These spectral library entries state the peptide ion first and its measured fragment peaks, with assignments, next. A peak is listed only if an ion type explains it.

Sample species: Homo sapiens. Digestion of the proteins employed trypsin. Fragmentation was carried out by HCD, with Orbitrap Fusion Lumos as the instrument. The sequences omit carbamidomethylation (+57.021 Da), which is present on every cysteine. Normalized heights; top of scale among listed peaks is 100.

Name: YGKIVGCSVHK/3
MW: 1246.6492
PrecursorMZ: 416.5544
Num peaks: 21
129.102 77 y1-H2O+
130.086 16 y1-NH3+
136.076 100 imm Y
147.113 24 y1+
266.161 11 y2-H2O+
284.172 19 y2+
299.208 12 int. GKI
324.166 6 int. SVH
332.160 5 b3-NH3+
344.166 6 y6++
383.237 5 y3+
398.274 6 int. GKIV
462.270 10 b4+
470.271 17 y4+
514.288 6 y9++
542.800 19 y10++
561.338 5 b5+
630.299 8 y5+
687.321 36 y6+
786.391 25 y7+
899.468 11 y8+
Probability: 0.99

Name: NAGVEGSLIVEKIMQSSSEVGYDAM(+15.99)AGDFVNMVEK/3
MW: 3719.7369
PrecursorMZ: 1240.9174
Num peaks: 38
129.102 28 y1-H2O+
136.076 23 imm Y
147.112 16 y1+
158.093 21 a2+
186.087 79 b2+
243.109 86 b3+
258.146 23 y2-H2O+
276.156 30 y2+
314.183 18 a4+
342.176 39 b4+
375.225 35 y3+
471.222 23 b5+
506.269 19 y4+
597.259 12 b7-H2O+
620.307 72 y5+
710.354 15 b8-H2O+
711.339 23 b8-NH3+
719.380 26 y6+
824.421 27 b9-NH3+
841.446 31 b9+
866.438 42 y7+
971.986 18 b19-NH3++
981.474 20 y8+
1038.491 100 y9+
1069.551 15 b11+
1109.518 92 y10+
1192.573 15 y11-CH4SO+
1256.554 41 y11+
1326.616 12 y24++
1327.595 67 y12+
1378.634 20 y13-CH4SO+
1441.757 22 b14+
1442.633 52 y13+
1569.830 21 b15+
1599.724 20 b31-NH3++
1605.703 19 y14+
1662.726 80 y15+
1761.792 20 y16+
Probability: 0.99

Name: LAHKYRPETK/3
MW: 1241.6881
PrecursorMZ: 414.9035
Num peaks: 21
129.102 100 y1-H2O+
130.086 20 y1-NH3+
147.113 25 y1+
157.133 11 a2+
185.127 7 b2+
248.159 10 y2+
322.189 5 b3+
353.529 35 y8+++
377.208 12 y9+++
408.897 4 parent-H2O+++
409.225 4 parent-NH3+++
461.259 10 y7++
474.255 5 y4+
498.272 9 b8++
521.280 4 y8-NH3++
529.785 38 y8++
548.800 5 b9++
556.801 6 y9-NH3++
565.307 24 y9++
793.417 14 y6+
921.510 11 y7+
Probability: 0.99